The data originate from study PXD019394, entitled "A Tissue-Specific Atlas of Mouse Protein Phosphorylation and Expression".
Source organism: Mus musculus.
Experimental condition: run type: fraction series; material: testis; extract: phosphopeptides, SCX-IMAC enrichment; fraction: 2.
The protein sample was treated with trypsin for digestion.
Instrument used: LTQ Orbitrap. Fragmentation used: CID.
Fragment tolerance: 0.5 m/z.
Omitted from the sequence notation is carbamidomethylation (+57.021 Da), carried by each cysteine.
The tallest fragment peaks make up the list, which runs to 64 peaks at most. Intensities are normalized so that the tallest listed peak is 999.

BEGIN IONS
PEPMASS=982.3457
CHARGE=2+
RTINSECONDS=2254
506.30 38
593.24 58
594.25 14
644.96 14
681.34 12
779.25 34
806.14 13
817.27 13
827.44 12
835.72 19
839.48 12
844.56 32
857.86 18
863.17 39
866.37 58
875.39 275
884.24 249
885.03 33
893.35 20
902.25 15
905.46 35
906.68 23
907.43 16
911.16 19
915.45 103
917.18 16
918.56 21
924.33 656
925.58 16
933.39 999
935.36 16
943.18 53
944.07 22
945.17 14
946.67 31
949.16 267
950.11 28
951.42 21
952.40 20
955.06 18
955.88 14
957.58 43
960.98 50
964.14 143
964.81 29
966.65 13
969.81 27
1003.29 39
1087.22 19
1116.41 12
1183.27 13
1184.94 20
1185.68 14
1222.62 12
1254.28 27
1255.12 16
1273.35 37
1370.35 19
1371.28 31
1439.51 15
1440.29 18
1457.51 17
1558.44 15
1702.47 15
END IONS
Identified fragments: precursor-H3PO4++ at 933.39, y5 at 593.24, b8-H2O at 943.18, b8-H3PO4 at 863.17, y9 at 1003.29, y4 at 506.30, b12-H3PO4 at 1273.35, y9-H3PO4 at 905.46, y7 at 779.25, b12 at 1371.28, b8-H2O M+1 at 944.07, b10-H3PO4 at 1087.22, b15 at 1702.47, y5 M+1 at 594.25
Candidate peptides:
1. T[Phospho]HSTSS[Phospho]SIGS[Phospho]GESPFSR	0.30
2. T[Phospho]HSTSSS[Phospho]IGS[Phospho]GESPFSR	0.15
3. THS[Phospho]TSS[Phospho]SIGS[Phospho]GESPFSR	0.10
4. THS[Phospho]TSSS[Phospho]IGS[Phospho]GESPFSR	0.10
5. another sequence or form	0.35